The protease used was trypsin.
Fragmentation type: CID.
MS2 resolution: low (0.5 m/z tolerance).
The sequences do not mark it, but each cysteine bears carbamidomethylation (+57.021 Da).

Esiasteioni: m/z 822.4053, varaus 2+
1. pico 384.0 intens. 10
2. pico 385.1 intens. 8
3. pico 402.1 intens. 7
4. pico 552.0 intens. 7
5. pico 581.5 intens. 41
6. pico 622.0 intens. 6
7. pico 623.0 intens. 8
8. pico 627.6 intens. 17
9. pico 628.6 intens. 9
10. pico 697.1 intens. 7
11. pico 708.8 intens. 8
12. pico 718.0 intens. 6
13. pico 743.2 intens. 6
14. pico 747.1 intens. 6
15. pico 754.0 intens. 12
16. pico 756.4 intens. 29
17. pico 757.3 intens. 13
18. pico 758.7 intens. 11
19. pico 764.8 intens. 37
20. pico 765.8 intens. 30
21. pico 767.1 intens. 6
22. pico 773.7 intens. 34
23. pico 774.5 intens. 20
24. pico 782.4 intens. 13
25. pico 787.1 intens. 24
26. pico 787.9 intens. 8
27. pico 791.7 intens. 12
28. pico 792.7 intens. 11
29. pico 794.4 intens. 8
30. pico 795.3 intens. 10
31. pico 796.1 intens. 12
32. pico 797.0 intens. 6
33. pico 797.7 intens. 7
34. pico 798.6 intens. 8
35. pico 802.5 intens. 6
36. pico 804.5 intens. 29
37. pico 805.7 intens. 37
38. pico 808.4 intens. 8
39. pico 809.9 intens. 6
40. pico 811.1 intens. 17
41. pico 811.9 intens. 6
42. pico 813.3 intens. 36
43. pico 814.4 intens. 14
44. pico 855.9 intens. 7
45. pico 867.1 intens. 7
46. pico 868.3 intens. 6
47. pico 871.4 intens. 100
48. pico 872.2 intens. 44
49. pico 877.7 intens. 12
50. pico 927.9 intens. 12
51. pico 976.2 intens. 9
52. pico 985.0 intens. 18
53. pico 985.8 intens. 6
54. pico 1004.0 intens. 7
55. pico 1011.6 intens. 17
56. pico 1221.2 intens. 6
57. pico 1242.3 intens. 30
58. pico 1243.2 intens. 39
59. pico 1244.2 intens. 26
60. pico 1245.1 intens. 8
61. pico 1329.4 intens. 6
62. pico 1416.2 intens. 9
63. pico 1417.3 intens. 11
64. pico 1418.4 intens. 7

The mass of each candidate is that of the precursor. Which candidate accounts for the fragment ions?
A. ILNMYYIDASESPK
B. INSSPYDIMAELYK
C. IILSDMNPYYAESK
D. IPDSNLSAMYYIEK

B (INSSPYDIMAELYK). b and y ions matched to peaks: 3 for A, 12 for B, 4 for C and 3 for D.

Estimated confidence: 99%
Identified fragments: 384.0: b4-H2O; 402.1: b4; 622.0: y10^2+; 708.8: y12^2+; 813.3: prec-H2O^2+; 1242.3: y10